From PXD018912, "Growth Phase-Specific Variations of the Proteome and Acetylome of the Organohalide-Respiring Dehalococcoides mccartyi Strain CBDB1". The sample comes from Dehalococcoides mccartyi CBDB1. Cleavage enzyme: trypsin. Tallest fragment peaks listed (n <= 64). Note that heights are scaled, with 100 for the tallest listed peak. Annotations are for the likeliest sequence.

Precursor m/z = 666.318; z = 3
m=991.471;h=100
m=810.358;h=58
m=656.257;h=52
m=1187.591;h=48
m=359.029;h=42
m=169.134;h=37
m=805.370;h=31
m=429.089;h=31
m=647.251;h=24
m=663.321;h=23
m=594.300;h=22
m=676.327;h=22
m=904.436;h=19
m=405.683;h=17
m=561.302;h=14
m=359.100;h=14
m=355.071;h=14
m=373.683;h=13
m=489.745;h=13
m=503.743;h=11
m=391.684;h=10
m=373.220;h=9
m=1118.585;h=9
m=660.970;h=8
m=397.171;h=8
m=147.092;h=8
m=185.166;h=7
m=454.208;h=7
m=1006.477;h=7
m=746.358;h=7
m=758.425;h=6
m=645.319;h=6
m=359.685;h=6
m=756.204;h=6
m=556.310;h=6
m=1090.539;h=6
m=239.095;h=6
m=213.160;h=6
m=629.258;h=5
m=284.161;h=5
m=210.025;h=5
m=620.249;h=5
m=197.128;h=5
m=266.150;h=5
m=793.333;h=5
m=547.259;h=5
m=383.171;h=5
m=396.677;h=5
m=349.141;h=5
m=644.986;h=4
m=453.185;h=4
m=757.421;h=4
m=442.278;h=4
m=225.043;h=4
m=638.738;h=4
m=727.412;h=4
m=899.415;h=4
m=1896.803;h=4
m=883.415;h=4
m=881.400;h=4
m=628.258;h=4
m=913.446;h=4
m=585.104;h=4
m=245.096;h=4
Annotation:
m/z 169.134: int PV-CO
m/z 197.128: int PV
m/z 245.096: int M(ox)P
m/z 266.150: int PVS-H2O
m/z 284.161: int PVS
m/z 373.220: y3
m/z 396.677: b8-H2O²⁺
m/z 397.171: b8-NH3²⁺
m/z 405.683: b8²⁺
m/z 453.185: b5
m/z 454.208: b9²⁺
m/z 503.743: b10²⁺
m/z 547.259: b11²⁺
m/z 561.302: y5
m/z 594.300: y11²⁺
m/z 644.986: prec-CH4SO³⁺
m/z 645.319: prec-CH4SO³⁺ 13C
m/z 663.321: b7
m/z 676.327: y6
m/z 746.358: b8-CH4SO
m/z 793.333: b8-NH3
m/z 805.370: y7
m/z 810.358: b8
m/z 904.436: y8
m/z 991.471: y9
m/z 1006.477: b10
m/z 1090.539: y10
m/z 1187.591: y11
Peptide candidates: {"GSHNGPIM(ox)PVSVEDSTPTR": "confident"}
PTMs: oxidation on M8 | Monoisotopic mass: 1995.9320 Da | Share of listed intensity explained: 58% | Backbone bonds with an ion: 10 of 18 | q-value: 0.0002 | Source protein: Fructose-1,6-bisphosphate aldolase/phosphatase (fbp, A0A916NZ79) | Protein positions: 265-283 | Organism: Dehalococcoides mccartyi | Measured neutral mass: 1995.932 Da